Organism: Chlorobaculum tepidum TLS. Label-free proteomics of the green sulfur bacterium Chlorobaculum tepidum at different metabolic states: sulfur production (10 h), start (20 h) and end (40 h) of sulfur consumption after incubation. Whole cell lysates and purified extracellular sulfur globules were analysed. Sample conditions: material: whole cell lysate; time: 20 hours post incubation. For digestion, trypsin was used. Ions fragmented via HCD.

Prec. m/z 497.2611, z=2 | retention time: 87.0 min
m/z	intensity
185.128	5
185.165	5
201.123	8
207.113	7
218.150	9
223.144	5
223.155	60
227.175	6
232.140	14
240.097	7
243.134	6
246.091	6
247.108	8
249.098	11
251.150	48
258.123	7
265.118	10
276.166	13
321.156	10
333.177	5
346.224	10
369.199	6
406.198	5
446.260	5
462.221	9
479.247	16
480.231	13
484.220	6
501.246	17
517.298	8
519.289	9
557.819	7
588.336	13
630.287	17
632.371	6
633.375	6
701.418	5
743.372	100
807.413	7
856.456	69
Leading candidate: HLLEYYR
P(correct): 0.99
Calculated monoisotopic mass: 992.5080 Da; Mass error: -0.3 ppm; Explained intensity: 60%; Bond coverage: 4 of 6; Species: Chlorobaculum tepidum; Observed mass: 992.508 Da; Residues whose order the peaks leave open: Y5-R7
Ions assigned:
y3: 501.25
y4: 630.29
y5: 743.37
y6: 856.46
b2: 251.15
y2-17: 321.16
y3-17: 484.22
b3-18: 346.22
a2: 223.16
internal-LL: 227.18
internal-LE: 243.13
Probable co-eluting peptide: EYLAALDAK, 2+, precursor 497.27. Ions: y2 218.15, y3 333.18, b3 406.20, y4 446.26, y5 517.30, y6 588.34, y7 701.42